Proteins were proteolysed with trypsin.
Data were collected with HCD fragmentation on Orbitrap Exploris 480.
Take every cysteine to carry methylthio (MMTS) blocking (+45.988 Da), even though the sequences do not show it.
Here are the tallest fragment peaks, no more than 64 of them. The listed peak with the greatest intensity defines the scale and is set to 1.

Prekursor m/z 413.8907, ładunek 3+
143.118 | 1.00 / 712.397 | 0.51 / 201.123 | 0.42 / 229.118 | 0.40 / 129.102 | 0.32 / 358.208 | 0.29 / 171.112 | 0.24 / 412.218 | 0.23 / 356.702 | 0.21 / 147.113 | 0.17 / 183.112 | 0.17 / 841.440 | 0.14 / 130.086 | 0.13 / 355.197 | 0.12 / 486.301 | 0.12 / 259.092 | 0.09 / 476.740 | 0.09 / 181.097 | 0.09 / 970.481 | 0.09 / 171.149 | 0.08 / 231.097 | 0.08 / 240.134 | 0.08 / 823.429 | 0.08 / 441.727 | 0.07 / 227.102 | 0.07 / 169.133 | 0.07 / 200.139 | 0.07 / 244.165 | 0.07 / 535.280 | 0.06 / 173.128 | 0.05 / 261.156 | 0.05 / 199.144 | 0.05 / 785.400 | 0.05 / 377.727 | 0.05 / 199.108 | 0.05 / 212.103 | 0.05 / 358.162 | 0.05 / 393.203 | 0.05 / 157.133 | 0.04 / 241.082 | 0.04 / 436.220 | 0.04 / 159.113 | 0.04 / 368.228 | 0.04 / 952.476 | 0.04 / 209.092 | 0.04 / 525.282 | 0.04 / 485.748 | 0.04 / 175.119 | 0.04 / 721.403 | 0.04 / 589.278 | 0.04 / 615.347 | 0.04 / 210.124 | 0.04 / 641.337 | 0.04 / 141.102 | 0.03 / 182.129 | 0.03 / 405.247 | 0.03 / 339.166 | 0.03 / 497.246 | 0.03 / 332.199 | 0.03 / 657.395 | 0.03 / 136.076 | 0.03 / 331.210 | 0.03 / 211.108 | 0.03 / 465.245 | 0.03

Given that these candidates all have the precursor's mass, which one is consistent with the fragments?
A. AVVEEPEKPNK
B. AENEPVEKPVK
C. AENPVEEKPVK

A. b and y ions matched in the spectrum: 13 for A, 1 for B and 1 for C.

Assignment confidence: firm, 99%
Explained peaks: 129.102: y1-H2O, 130.086: y1-NH3, 143.118: a2, 147.113: y1, 171.112: b2, 171.149: internal-VV-CO, 199.108: internal-EP-CO, 199.144: internal-VV, 201.123: internal-VE-CO, 209.092: internal-EP-H2O, 211.108: internal-VE-H2O, 212.103: internal-PN, 227.102: internal-EP, 229.118: internal-VE, 231.097: internal-EE-CO, 241.082: internal-EE-H2O, 259.092: internal-EE, 261.156: y2, 355.197: internal-PEK, 356.702: y6^2, 358.162: internal-VEE, 358.208: y3, 412.218: y7-H2O^2, 441.727: b8^2, 476.740: y8-H2O^2, 485.748: y8^2, 486.301: y4, 535.280: y9^2, 615.347: y5, 712.397: y6, 823.429: y7-H2O, 841.440: y7, 952.476: y8-H2O, 970.481: y8